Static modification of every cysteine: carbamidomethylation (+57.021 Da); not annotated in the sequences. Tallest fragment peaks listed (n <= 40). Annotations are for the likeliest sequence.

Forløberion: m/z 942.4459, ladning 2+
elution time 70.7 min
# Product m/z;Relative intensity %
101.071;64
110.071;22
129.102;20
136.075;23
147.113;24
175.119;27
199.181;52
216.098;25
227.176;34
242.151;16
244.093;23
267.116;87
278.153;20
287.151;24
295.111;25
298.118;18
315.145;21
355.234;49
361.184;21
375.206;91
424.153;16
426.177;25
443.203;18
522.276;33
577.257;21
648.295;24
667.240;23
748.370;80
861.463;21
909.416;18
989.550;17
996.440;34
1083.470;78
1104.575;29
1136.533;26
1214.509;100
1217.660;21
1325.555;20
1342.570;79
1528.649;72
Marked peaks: y1 (147.113), y2 (278.153), y3 (375.206), y4 (522.276), y6 (748.370), y8 (989.550), y9 (1104.575), y10 (1217.660), b2 (295.111), b3 (424.153), b5 (667.240), b9 (1136.533), y1-18 (129.102), a2 (267.116), imm Y (136.075)
Proposed peptide: MYENEIN[Deamidated]KLPEFPMK (99%)
Modified residues: deamidation on N7 | Error: -3.9 ppm | Bond coverage: 10 of 14 | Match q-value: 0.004 | Order not fixed by the main ion series: M1-Y2, N4-E5, K8-L9, P10-E11

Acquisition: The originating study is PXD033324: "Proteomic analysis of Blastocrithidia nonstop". Conditions of this sample: organism: Blastocrithidia nonstop; strain: p57; material: cells; extract: tryptic peptides (FASP). Protease: trypsin. The mass spectrometer used was LTQ Orbitrap Elite, with HCD as the fragmentation method.